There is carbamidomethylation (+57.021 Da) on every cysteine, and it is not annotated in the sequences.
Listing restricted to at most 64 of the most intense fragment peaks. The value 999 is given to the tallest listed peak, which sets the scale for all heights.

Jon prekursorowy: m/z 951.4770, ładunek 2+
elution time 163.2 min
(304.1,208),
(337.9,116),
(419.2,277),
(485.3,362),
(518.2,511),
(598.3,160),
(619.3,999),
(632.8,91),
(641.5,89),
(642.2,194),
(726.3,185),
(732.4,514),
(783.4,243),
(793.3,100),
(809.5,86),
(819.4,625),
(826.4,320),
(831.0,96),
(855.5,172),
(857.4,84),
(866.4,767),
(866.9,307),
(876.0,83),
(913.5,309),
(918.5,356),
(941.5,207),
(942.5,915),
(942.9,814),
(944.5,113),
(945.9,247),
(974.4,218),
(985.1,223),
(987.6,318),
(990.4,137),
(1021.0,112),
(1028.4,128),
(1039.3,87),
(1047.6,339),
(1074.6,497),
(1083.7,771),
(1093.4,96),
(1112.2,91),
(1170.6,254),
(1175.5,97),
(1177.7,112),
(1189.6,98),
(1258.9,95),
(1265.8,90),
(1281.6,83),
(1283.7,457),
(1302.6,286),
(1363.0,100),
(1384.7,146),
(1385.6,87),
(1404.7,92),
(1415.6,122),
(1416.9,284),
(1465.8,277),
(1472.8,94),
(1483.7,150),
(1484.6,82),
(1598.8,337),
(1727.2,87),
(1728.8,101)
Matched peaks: y2 at 304.1, y3 at 419.2, y4 at 518.2, y5 at 619.3, y6 at 732.4, y7 at 819.4, y8 at 918.5, y9 at 1047.6, y12 at 1404.7, y15++ at 866.4, b7 at 726.3, b8 at 855.5, b10 at 1083.7, b11 at 1170.6, b12 at 1283.7, b13 at 1384.7, b14 at 1483.7, b15 at 1598.8, y15-H2O++ at 857.4, b14-H2O at 1465.8, prec-H2O++ at 942.5, b13 isotope at 1385.6, b14 isotope at 1484.6
Suggested sequence: GIPMVDLEEVSLTVDER
Confidence in the match: 99%
Molecular formula: C81H136N20O30S
Calculated monoisotopic mass: 1900.9452 Da
Precursor error: -3.0 ppm
Bond coverage: 11 of 16
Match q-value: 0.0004
Precursor neutral mass: 1900.939 Da
Residues the ladder does not order: G1-I2, P3-V5, D6-L7, E16-R17

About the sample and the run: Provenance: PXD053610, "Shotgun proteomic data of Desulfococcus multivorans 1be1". The sample was sourced from Desulfococcus multivorans DSM 2059. Sample details: strain: 1be1 (DSM 2059); material: cells; extract: whole-cell lysate, tryptic digest (soluble proteins, shotgun). The proteins underwent trypsin digestion. MS instrument: Bruker Daltonics amaZon series. Fragment masses are of low resolution, good to about 0.5 m/z.